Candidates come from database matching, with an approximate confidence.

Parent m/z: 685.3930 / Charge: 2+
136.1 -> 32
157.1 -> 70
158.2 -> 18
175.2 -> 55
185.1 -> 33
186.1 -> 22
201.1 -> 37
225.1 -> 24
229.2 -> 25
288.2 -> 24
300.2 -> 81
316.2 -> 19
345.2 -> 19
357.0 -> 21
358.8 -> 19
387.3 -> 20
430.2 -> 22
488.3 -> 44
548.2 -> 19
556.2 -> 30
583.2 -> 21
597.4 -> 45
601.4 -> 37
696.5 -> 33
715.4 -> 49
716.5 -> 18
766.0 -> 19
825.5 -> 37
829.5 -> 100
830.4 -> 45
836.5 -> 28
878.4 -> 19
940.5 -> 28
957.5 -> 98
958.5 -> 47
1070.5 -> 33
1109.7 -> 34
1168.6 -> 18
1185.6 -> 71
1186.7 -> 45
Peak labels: 175.2 y1 +R, 288.2 y2 +I, 387.3 y3 +V, 488.3 y4 +T, 601.4 y5 +L, 715.4 y6 +N, 829.5 y7 +N, 957.5 y8 +Q, 1070.5 y9 +L, 1185.6 y10 +D, 185.1 b2 +AI, 300.2 b3 +D, 940.5 y8-NH3, 1168.6 y10-NH3, 157.1 a2, 716.5 y6 isotope, 830.4 y7 isotope, 958.5 y8 isotope, 1186.7 y10 isotope
Sequence: AIDLQNNLTVIR
How sure: high
Modifications: none; Molecular formula: C59H104N18O19; Calculated mass: 1368.7725 Da; Intensity explained: 63%; Bonds covered: 10 of 11; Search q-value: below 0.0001; Neutral mass: 1368.771 Da; Order not fixed by the main ion series: A1-I2

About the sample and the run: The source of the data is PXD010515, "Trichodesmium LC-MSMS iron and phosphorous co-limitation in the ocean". The material is from Trichodesmium erythraeum IMS101. Protease for the digest: trypsin. Instrument used: Orbitrap Fusion. Low-resolution MS/MS; allow 0.5 m/z on fragment masses.